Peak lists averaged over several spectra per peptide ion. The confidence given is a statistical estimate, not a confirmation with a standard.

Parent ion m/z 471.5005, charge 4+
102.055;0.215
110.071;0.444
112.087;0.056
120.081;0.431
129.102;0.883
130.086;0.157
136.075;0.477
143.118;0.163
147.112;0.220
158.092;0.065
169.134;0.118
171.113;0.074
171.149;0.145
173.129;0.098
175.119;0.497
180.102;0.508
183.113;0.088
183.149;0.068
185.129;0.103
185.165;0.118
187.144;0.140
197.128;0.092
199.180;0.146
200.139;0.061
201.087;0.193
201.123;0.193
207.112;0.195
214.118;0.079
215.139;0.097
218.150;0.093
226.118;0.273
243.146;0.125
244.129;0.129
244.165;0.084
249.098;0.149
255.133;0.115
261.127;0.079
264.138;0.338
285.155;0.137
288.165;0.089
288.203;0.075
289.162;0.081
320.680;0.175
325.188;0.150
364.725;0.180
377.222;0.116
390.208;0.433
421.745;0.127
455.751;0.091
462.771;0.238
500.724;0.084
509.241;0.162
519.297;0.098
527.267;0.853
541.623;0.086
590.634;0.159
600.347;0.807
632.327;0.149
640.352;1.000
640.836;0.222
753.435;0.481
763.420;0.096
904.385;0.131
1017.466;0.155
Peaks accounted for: 102.055 -> imm. E | 110.071 -> imm. H | 112.087 -> imm. R-NH3 | 158.092 -> y1-NH3 | 175.119 -> y1 | 197.128 -> b2-CH4SO | 214.118 -> y5 3+ | 244.129 -> internal-DK | 255.133 -> y4-H2O 2+ | 261.127 -> b2 | 264.138 -> y4 2+ | 285.155 -> internal-GNI | 289.162 -> y2 | 320.680 -> y5 2+ | 377.222 -> y6 2+ | 390.208 -> y3 | 500.724 -> b9-NH3 2+ | 509.241 -> b9 2+ | 519.297 -> y9 2+ | 527.267 -> y4 | 541.623 -> y14 3+ | 590.634 -> y15 3+ | 632.327 -> y11-NH3 2+ | 640.352 -> y5 | 640.836 -> y11 2+ | 753.435 -> y6 | 1017.466 -> b9
Ranking:
#1 LM[Oxidation]DKVENGNIILHTNR (very strong)
Formula: C79H135N25O26S; Calculated mass: 1881.9731 Da; Share of listed intensity explained: 47%; Source protein: Thioredoxin reductase (trxB, P0A9P4); Residues: 191-206; Residues whose order the peaks leave open: D3-V5, E6-N7, G8-N9

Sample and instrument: In terms of species, the sample is from Escherichia coli. Note that fragmentation was by HCD.